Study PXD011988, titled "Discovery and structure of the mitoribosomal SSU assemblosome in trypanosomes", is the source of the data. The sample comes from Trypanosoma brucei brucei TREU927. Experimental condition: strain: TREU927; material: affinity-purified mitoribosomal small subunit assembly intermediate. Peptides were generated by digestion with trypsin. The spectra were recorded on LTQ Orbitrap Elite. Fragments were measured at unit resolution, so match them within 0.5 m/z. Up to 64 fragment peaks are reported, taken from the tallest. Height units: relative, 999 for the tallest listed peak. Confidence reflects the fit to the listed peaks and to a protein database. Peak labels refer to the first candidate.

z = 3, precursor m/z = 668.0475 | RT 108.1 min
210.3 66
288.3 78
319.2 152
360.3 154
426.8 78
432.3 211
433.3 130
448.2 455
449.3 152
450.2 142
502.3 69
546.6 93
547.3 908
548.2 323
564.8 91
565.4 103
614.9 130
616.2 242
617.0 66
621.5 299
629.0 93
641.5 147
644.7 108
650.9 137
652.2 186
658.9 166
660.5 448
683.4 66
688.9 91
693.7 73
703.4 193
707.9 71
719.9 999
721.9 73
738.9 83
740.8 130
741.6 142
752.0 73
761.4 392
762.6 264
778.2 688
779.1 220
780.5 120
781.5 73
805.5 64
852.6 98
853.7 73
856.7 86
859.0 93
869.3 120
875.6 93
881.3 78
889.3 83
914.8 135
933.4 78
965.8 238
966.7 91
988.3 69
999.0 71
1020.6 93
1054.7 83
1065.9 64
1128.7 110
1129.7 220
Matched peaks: y2 +IR (288.3), y3 +C(+57.02) (448.2), y4 +V (547.3), y5 +L (660.5), y6 +T (761.4), y13 2+ (738.9), b9 (852.6), b9 2+ (426.8), b11 +LY (1128.7), b11 2+ (564.8), b12 2+ +L (621.5), b15 2+ +TLV (778.2), b17 2+ +C(+57.02)I (914.8), y8-NH3 (1020.6), y14-H2O 2+ (780.5), b14-H2O 2+ (719.9), y3 iso1 (449.3), y4 iso1 (548.2)
Candidates:
1. LPDVTGVVALYLTLVC(+57.02)IR (confidence 90%)
Intensity explained: 50%; Cleavages seen: 9 of 17; Taxon: Trypanosoma brucei; Measured neutral mass: 2001.121 Da; Residues whose order the peaks leave open: L1-T5, G6-A9, L10-Y11